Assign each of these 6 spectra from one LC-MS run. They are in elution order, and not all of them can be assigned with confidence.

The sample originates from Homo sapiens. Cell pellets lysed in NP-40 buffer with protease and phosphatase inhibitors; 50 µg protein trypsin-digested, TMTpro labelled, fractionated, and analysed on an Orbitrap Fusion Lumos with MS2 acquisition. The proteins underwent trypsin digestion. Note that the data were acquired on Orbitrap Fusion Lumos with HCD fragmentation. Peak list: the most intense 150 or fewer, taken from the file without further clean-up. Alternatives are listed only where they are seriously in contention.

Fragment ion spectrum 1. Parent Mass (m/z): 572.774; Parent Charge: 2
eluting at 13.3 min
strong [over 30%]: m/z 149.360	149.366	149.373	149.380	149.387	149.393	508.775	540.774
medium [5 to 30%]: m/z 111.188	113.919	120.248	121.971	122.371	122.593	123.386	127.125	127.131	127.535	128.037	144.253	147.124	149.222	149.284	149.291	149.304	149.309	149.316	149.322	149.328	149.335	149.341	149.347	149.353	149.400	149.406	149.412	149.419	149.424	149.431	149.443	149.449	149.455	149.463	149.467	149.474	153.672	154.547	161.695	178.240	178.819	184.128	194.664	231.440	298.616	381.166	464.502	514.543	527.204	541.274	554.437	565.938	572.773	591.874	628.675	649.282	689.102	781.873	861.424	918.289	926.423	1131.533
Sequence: unidentified
Precursor neutral mass: 1143.533 Da

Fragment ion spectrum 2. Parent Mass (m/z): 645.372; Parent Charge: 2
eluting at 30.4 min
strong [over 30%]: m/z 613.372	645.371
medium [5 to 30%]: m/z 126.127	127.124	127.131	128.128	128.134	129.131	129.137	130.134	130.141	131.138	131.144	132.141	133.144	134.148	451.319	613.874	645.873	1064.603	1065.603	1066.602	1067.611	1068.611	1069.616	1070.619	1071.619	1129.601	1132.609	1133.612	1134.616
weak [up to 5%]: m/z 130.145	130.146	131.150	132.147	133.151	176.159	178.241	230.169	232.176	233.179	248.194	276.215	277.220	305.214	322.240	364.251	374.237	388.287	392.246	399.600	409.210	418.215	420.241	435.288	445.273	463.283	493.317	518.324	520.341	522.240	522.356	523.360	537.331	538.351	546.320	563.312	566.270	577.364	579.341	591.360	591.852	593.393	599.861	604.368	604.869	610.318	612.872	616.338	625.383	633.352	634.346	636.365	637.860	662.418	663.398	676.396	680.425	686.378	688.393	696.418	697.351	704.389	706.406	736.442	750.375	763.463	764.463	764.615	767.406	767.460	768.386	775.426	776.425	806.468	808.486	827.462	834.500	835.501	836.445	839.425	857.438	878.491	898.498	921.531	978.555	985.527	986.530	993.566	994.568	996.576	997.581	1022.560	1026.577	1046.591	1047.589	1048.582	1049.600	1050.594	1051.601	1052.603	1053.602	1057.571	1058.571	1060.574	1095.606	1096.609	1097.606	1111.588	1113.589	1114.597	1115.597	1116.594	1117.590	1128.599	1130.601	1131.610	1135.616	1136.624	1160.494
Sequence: unidentified
Precursor neutral mass: 1288.729 Da

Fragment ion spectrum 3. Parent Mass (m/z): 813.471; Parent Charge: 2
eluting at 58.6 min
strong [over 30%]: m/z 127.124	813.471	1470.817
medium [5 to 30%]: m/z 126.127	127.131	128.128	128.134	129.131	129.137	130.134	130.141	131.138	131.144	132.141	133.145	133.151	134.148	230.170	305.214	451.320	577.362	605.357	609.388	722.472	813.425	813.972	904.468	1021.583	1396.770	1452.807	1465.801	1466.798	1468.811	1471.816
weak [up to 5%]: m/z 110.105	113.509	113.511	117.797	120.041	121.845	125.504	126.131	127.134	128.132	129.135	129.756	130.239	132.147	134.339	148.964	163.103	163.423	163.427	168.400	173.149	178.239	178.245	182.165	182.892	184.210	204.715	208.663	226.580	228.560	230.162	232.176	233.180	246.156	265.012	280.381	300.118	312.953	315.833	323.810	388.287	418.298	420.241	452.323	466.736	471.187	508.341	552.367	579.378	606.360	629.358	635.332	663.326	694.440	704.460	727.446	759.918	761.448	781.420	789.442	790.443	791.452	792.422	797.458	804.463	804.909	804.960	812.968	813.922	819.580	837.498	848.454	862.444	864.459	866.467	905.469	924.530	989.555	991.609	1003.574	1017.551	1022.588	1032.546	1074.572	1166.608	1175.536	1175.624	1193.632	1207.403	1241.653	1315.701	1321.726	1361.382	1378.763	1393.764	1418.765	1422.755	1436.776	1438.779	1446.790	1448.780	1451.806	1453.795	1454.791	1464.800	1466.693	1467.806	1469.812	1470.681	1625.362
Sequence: (+304.21)-DQIQDLSAK(+304.21) [55%]; else something else [45%]
Precursor neutral mass: 1624.927 Da
Labelled peaks:
m/z 126.127: reporter
m/z 126.131: reporter
m/z 127.124: reporter
m/z 127.131: reporter
m/z 127.134: reporter
m/z 128.128: reporter
m/z 128.132: reporter
m/z 128.134: reporter
m/z 129.131: reporter
m/z 129.135: reporter
m/z 129.137: reporter
m/z 130.134: reporter
m/z 130.141: reporter
m/z 131.138: reporter
m/z 131.144: reporter
m/z 132.141: reporter
m/z 132.147: reporter
m/z 133.145: reporter
m/z 133.151: reporter
m/z 134.148: reporter
m/z 305.214: cleaved tag
m/z 420.241: b1
m/z 451.320: y1
m/z 452.323: y1 isotope
m/z 609.388: y3
m/z 704.460: y4-H2O
m/z 722.472: y4
m/z 761.448: a4
m/z 789.442: b4
m/z 790.443: b4 isotope
m/z 791.452: b4 2nd isotope
m/z 804.463: parent-H2O++
m/z 804.960: parent-H2O++ isotope
m/z 813.471: parent++
m/z 813.972: parent++ isotope
m/z 837.498: y5
m/z 904.468: b5
m/z 905.469: b5 isotope
m/z 989.555: a6
m/z 1017.551: b6
m/z 1175.624: b8

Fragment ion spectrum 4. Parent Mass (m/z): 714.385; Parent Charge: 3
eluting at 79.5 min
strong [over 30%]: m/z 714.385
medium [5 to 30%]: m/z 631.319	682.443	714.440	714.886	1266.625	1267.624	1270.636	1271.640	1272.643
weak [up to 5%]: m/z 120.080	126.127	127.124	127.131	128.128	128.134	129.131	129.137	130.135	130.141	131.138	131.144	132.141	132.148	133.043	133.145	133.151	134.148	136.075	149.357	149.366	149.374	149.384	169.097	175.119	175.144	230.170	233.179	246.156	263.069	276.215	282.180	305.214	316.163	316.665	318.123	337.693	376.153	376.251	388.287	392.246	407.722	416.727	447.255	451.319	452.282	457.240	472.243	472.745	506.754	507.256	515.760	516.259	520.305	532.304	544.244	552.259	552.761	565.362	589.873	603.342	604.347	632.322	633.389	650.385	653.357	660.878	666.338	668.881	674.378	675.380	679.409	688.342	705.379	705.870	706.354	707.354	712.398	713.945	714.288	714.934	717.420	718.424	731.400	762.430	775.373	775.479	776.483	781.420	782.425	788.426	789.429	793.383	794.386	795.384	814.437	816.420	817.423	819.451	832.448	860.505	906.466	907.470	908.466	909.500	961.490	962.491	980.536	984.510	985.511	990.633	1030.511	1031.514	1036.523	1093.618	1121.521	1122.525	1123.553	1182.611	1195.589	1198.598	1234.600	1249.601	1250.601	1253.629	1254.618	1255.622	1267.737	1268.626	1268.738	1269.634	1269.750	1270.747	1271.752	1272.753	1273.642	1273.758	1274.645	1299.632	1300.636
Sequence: none found
Precursor neutral mass: 2140.133 Da

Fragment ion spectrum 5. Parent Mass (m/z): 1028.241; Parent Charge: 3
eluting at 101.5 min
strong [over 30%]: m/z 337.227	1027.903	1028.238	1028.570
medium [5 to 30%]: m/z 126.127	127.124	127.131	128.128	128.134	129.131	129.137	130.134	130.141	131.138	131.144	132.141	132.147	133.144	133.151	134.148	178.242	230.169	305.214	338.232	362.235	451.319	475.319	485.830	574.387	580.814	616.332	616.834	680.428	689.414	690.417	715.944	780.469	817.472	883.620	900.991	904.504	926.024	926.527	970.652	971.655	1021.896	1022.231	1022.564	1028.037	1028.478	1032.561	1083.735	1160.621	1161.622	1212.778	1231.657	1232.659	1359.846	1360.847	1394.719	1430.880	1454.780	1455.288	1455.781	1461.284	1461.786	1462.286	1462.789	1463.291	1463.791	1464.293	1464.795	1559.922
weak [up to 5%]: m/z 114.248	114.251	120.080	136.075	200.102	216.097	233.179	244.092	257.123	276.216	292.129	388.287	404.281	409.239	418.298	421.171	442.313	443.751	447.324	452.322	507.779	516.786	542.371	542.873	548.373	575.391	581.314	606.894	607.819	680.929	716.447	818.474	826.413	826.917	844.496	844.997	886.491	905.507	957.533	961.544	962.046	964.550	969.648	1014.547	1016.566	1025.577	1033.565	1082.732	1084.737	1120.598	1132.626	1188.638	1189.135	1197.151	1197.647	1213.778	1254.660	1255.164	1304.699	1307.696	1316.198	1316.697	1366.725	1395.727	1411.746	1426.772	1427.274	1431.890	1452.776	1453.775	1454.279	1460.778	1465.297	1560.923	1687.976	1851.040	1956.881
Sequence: no peptide assigned
Precursor neutral mass: 3081.701 Da
Seems to contain ions of: (+304.21)-GIVDQSQQAYQEAFEISK(+304.21)K(+304.21), charge 3, m/z 1027.91; its peaks: y1 451.319, b2 475.319, b3 574.387, b4 689.414, b5 817.472, y2 883.620, b6 904.504, y3 970.652, b7 1032.561, y4 1083.735, b8 1160.621, y5 1212.778, b9 1231.657, y6 1359.846, b10 1394.719, y7 1430.880, y8 1559.922, y10 1851.040

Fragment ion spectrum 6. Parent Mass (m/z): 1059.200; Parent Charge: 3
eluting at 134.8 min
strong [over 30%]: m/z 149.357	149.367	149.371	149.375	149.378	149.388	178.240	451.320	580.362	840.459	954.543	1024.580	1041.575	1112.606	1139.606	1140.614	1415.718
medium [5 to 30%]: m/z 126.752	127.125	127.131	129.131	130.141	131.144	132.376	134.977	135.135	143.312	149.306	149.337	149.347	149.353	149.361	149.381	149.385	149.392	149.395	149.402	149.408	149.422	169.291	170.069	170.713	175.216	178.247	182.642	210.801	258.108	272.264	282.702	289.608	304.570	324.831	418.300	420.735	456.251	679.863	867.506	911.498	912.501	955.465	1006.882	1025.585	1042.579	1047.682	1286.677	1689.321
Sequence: not identified
Precursor neutral mass: 3174.578 Da
Seems to contain ions of: (+304.21)-LC(+57.02)YVALDFEQEM(+15.99)ATAASSSSLEK(+304.21), charge 3, m/z 1058.87; its peaks: y1 451.320, y2 580.362, b4 840.459, y5 867.506, b5 911.498, y6 954.543, b6 1024.580, y7 1041.575, y8 1112.606, b7 1139.606, b8 1286.677, b9 1415.718